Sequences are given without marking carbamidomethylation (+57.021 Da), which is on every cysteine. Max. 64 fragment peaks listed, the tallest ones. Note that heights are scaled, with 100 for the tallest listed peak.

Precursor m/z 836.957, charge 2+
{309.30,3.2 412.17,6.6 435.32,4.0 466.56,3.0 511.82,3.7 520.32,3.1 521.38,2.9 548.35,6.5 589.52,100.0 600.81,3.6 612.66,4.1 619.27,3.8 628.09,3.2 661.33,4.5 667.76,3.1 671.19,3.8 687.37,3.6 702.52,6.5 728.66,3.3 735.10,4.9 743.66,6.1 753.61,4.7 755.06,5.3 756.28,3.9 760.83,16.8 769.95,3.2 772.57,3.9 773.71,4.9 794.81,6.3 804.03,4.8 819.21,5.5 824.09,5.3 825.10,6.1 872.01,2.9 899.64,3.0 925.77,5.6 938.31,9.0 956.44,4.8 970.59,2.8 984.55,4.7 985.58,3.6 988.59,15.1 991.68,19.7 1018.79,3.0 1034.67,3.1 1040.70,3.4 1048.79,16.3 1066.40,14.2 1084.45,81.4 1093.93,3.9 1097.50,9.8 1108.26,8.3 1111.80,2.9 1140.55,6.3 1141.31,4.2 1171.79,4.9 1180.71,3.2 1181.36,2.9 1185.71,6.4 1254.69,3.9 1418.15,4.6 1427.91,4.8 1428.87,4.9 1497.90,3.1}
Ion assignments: {"y3": 435.32, "y5": 589.52, "y6": 702.52, "b8": 772.57, "y7": 773.71, "y9-H2O": 970.59, "y9": 988.59, "b11-H2O": 1066.40, "b11": 1084.45}
Peptide call: LTDVQGASQAIPGFLR
Certainty: 0.90
Modified residues: none; Elemental formula: C74H121N21O23; Cleavages seen: 6 of 15; Measured neutral mass: 1671.899 Da; Residues the ladder does not order: L1-A7, P12-G13, F14-R16

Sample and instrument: Species in the dataset: Acetobacterium wieringae and Anaerotignum neopropionicum DSM 3847. The sample: strain: Acetobacterium wieringae strain JM + Anaerotignum neopropionicum DSM 3847; material: cell pellet; treatment: carbon monoxide with 20 mM acetate; medium: basal medium with 1 mM formate, 0.1 g/L yeast extract, 20 mM acetate, CO/N2/CO2 (50:30:20) headspace; time: day 15; extract: SDS lysate, in-gel trypsin digest; fraction: gel slice 2. Digestion of the proteins employed trypsin. The measurements used LTQ Orbitrap as the mass spectrometer and CID for fragmentation. Expect fragment mass errors of up to 0.5 m/z.